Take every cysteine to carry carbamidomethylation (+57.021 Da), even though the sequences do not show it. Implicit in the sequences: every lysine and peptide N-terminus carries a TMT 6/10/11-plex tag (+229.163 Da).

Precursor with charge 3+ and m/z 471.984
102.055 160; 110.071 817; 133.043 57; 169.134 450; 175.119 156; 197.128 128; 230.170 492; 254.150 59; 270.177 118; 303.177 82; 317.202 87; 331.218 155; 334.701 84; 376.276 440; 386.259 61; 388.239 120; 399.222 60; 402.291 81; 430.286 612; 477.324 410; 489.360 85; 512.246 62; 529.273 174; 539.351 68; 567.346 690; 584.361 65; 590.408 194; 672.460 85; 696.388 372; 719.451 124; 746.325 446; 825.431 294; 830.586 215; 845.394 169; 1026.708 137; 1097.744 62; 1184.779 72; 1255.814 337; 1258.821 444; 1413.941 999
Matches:
- SAPVPKK (90%)
Formula: C57[13C]12H119N12[15N]3O15
Theoretical neutral mass: 1412.9324 Da
Bonds covered: 4 of 6
Order not fixed by the main ion series: P3-V4, P5-K6
Peak annotations: intact tag at 230.170; b1 at 317.202; y1 at 376.276; b2 at 388.239; b4 at 584.361; y3 at 830.586; y5 at 1026.708; y6 at 1097.744; precursor at 1413.941

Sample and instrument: The sample under study is from Homo sapiens. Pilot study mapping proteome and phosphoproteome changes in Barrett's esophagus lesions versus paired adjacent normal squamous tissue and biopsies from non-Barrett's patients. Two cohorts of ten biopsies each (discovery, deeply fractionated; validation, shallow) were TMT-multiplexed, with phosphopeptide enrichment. Conditions of this sample: material: esophageal biopsy; multiplexed: Barrett's esophagus, paired adjacent normal and non-Barrett's control biopsies. Digestion was done with trypsin. Measurements were performed with Q Exactive HF-X as the instrument. These are deconvoluted peaks, so an ion of higher charge, the precursor included, can appear at its 1+ m/z.